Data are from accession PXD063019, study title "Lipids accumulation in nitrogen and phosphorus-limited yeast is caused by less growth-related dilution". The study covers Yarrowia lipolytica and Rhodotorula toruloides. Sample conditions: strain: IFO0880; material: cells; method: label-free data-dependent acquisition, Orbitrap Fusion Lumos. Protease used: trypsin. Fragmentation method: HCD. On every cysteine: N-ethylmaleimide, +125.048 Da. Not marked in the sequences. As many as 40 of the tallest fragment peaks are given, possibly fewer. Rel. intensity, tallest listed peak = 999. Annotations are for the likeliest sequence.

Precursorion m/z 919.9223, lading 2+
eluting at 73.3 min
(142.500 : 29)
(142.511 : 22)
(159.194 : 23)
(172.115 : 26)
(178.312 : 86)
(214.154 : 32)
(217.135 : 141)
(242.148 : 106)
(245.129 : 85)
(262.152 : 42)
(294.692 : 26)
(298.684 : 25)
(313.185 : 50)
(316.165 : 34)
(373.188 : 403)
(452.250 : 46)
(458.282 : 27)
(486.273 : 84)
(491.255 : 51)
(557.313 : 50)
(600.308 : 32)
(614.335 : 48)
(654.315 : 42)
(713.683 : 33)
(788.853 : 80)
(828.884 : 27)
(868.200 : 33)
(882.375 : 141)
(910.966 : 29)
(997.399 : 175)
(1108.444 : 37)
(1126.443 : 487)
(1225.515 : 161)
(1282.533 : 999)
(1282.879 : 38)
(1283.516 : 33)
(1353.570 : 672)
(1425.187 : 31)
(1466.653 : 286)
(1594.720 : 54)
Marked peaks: 262.15 y2 +SR, 491.26 y4 +TQ, 654.32 y5 +Y, 882.38 y6 +C, 997.40 y7 +D, 1126.44 y8 +E, 1225.52 y9 +V, 1282.53 y10 +G, 1353.57 y11 +A, 1466.65 y12 +L, 1594.72 y13 +Q, 245.13 b2 +ML, 373.19 b3 +Q, 486.27 b4 +L, 557.31 b5 +A, 614.34 b6 +G, 1108.44 y8-H2O, 788.85 y13-H2O²⁺, 217.14 a2, 214.15 int LQ-CO, 242.15 int LQ, 313.19 int QLA
Peptide: MLQLAGVEDCYTQSR (very strong)
Modified residues: only the fixed ones; Elemental formula: C77H123N21O27S2; Precursor mass error: -2.1 ppm; Matched intensity: 88%; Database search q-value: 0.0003; Taxon: Rhodotorula toruloides; Observed mass: 1837.830 Da